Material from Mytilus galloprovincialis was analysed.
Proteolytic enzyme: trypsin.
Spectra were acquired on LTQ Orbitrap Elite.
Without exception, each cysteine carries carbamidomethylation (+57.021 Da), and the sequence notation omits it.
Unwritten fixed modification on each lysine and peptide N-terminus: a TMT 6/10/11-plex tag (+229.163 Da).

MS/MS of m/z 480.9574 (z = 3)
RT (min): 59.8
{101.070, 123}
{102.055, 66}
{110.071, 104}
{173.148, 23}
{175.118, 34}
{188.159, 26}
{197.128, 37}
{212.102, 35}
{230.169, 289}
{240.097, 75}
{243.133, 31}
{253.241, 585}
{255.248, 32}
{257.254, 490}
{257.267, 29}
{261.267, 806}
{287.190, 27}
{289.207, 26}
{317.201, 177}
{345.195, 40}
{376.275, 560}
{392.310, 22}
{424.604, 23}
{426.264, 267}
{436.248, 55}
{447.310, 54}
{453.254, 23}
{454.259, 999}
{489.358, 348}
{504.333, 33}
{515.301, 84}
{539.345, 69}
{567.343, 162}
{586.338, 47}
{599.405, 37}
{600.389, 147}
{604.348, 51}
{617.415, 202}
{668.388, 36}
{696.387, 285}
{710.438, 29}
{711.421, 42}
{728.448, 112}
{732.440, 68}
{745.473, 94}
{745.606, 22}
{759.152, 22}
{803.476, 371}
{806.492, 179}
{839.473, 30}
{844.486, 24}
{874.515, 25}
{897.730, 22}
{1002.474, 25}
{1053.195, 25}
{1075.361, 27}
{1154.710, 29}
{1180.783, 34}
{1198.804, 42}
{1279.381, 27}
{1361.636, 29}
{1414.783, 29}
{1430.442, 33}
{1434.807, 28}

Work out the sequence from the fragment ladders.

Precursor neutral mass is 1439.850 Da (m/z 480.9574, charge state 3+).

Starting from water plus a proton (19.018), the y series reads from the C-terminus:
y1 376.275: +357.257 = K(+229.16)
y2 489.358: +113.083 = L/I
y3 617.415: +128.057 = Q
y4 745.473: +128.058 = Q
y5 874.515: +129.042 = E
From: last y ion; to: whole peptide (MH+); difference: 566.34 = unidentified residues

In the b series, reading runs from the N-terminus and begins at a proton (1.007):
b1 317.201: +316.194 = S with the terminal +229.16
b2 454.259: +137.058 = H
b3 567.343: +113.084 = L/I
b4 696.387: +129.044 = E

Result: SHLEQQLK, 1439.850 Da (calculated). These steps cannot tell L from I.

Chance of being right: 99%
Explained peaks: 101.070 [Q immonium], 102.055 [E immonium], 110.071 [H immonium], 230.169 [intact tag], 243.133 [LE internal], 289.207 [a(1)], 317.201 [b(1)], 376.275 [y(1)], 426.264 [a(2)], 436.248 [b(2)-H2O], 454.259 [b(2)], 489.358 [y(2)], 539.345 [a(3)], 567.343 [b(3)], 599.405 [y(3)-H2O], 600.389 [y(3)-NH3], 617.415 [y(3)], 668.388 [a(4)], 696.387 [b(4)], 728.448 [y(4)-NH3], 745.473 [y(4)], 874.515 [y(5)]